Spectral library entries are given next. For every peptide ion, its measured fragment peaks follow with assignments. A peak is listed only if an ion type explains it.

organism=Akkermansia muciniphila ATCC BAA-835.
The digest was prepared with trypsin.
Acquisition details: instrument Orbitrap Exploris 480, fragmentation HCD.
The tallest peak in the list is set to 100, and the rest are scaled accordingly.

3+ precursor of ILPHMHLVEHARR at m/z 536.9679
104.053,9% "Imm-M"; 110.071,40% "Imm-H"; 175.120,16% "y1+"; 199.180,39% "a2+"; 227.176,8% "b2+"; 270.162,4% "y4++"; 429.228,41% "y10+++"; 440.761,4% "y7++";
461.579,81% "y11+++"; 499.276,4% "y12+++"; 509.287,21% "y8++"; 566.300,4% "y9-NH3++"; 574.809,57% "y9++"; 643.340,25% "y10++"; 683.351,13% "y11-NH3++"; 691.865,100% "y11++";
748.405,4% "y12++"
Match confidence: near certain, 99%

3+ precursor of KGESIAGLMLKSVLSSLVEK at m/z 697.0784
102.055,4% "Imm-E"; 104.053,14% "Imm-M"; 129.102,100% "y1-H2O+"; 130.087,6% "y1-NH3+"; 147.113,13% "y1+"; 169.098,5% "b2-NH3+"; 171.113,5% "GL internal"; 201.124,4% "SI internal";
242.187,7% "LK internal"; 258.145,12% "b5++"; 276.156,13% "y2+"; 375.224,7% "y3+"; 545.332,14% "y10++"; 575.341,5% "y5+"; 586.317,4% "b6+"; 599.339,12% "b12-H2O++";
608.340,15% "b12++"; 643.341,9% "b7+"; 648.876,6% "b13-H2O++"; 662.372,14% "y6+"; 691.061,7% "precursor-H2O+++"; 691.401,18% "precursor-NH3+++"; 752.436,6% "y14++"; 756.428,25% "b8+";
775.456,24% "y7+"; 787.964,5% "y15++"; 792.942,4% "b16-NH3++"; 801.458,5% "b16++"; 844.496,5% "y16++"; 857.991,4% "b17++"; 858.489,5% "b17++ isotope"; 869.466,4% "b9-H2O+";
874.522,15% "y8+"; 887.466,37% "b9+"; 888.023,8% "y17++"; 943.543,7% "y9-H2O+"; 952.543,5% "y18++"; 961.558,59% "y9+"; 972.041,6% "b19++"; 972.561,6% "a10+";
981.054,19% "y19++"; 1000.550,36% "b10+"; 1089.654,19% "y10+"; 1128.640,4% "b11+"; 1202.742,5% "y11+"
Match confidence: very likely, 90%

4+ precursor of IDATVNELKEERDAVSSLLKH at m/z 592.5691
110.071,17% "Imm-H"; 145.097,2% "AT-CO internal"; 156.077,100% "y1+"; 159.077,5% "DA-CO internal"; 173.093,3% "AT internal"; 187.071,6% "DA internal"; 201.124,24% "a2+"; 229.118,29% "b2+";
242.186,5% "LK internal"; 244.093,3% "NE internal"; 270.109,7% "DAT-H2O internal"; 284.172,7% "y2+"; 288.119,10% "DAT internal"; 300.155,3% "b3+"; 397.257,3% "y3+"; 623.333,6% "y16+++";
627.845,6% "y11++"; 656.357,11% "y17+++"; 690.041,21% "y18+++"; 692.365,7% "y12++"; 713.719,34% "y19+++"; 752.061,56% "y20+++"; 756.414,9% "y13++"; 812.956,8% "y14++";
877.479,7% "y15++"; 925.984,5% "y16-NH3++"; 929.470,7% "b17++"; 934.499,25% "y16++"; 977.007,3% "b18-H2O++"; 984.033,11% "y17++"; 986.007,7% "b18++"; 1034.559,5% "y18++"
Match confidence: near certain, 99%